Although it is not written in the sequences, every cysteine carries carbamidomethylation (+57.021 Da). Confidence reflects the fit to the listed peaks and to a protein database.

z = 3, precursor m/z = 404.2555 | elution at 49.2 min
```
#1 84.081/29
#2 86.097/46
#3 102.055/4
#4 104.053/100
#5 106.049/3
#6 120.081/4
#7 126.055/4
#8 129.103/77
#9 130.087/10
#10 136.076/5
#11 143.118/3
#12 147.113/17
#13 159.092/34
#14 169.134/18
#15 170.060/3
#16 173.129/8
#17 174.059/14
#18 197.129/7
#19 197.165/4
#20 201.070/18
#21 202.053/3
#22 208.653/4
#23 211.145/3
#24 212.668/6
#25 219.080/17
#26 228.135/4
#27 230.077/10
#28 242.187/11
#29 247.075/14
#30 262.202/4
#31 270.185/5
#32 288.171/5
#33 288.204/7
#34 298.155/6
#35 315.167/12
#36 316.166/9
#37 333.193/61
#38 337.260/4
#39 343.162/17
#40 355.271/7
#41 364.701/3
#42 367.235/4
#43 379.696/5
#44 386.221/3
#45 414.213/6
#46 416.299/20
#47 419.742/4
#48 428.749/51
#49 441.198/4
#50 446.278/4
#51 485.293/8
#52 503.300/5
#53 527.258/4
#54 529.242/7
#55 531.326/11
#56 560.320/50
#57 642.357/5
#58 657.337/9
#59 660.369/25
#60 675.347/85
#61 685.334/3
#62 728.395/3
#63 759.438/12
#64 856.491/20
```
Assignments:
K-NH3 immonium 84.081
L/I immonium 86.097
E immonium 102.055
y1-H2O 129.103
y1-NH3 130.087
y1 147.113
b3-H2O(2+) 169.134
y3(2+) 208.653
b2 242.187
b3-H2O 337.260
b3 355.271
y3 416.299
y7-H2O(2+) 419.742
y7(2+) 428.749
PVED internal 441.198
y8(2+) 485.293
y4 531.326
y5-H2O 642.357
y5 660.369
y6 759.438
y7 856.491
What it could be:
- LKIPVEDLRK, probability 99%
Molecular formula: C55H99N15O15; Calculated monoisotopic mass: 1209.7445 Da; Error: +0.1 ppm; Cleavages seen: 7 of 9; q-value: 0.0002; Taxon: Segatella baroniae
Probably mixed in: MDGGIWK [z=2] - b2 247.075, y2 333.193, y3 446.278, y4 503.300, y5 560.320, y6 675.347

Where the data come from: Source species: Segatella baroniae B14. Experimental condition: strain: B14; material: cells; medium: M2-B. The proteins had been digested by trypsin. Data were collected with HCD fragmentation on Q Exactive HF.